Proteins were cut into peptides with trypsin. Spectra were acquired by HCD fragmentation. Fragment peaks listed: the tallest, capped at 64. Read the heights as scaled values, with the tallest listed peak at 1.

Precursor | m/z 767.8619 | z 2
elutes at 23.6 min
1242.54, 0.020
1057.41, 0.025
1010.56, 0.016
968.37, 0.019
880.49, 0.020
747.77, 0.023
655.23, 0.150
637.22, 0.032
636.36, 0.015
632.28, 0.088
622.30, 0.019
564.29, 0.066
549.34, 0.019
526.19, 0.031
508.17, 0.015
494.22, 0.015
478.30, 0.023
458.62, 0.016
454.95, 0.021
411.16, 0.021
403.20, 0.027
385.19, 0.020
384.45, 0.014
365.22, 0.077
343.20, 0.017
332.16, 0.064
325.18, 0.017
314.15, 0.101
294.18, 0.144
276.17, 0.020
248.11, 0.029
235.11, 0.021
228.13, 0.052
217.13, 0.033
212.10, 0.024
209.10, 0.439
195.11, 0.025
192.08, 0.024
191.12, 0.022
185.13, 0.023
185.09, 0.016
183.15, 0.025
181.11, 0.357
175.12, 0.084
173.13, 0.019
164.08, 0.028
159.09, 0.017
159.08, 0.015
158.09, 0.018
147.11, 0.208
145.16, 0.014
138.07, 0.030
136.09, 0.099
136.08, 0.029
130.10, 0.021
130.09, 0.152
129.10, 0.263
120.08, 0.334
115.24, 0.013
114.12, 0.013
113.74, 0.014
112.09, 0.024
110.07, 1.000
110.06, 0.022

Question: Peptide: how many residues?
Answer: Length: 14 residues.

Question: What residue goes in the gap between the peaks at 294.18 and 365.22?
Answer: The two peaks differ by 71.04; this matches alanine (A), residue mass 71.04.

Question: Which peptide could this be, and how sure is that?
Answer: {"HASDDEPFSALAFK": 0.99}

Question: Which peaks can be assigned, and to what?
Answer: y(1) +K (147.11); y(2) +F (294.18); y(3) +A (365.22); y(4) +L (478.30); y(5) +A (549.34); y(6) +S (636.36); y(8) +PF (880.49); b(2) +HA (209.10); b(4) +SD (411.16); b(5) +D (526.19); b(6) +E (655.23); b(10) (1057.41); y(1)-H2O (129.10); y(1)-NH3 (130.09); y(2)-H2O (276.17); b(5)-H2O (508.17); b(6)-H2O (637.22); b(9)-H2O (968.37); a(2) (181.11); internal-AS (159.08); internal-AL (185.13); internal-FS (235.11); internal-PFS-H2O (314.15); internal-PFS (332.16); internal-SALA (343.20); internal-PFSA (403.20); immonium H (110.07); immonium F (120.08)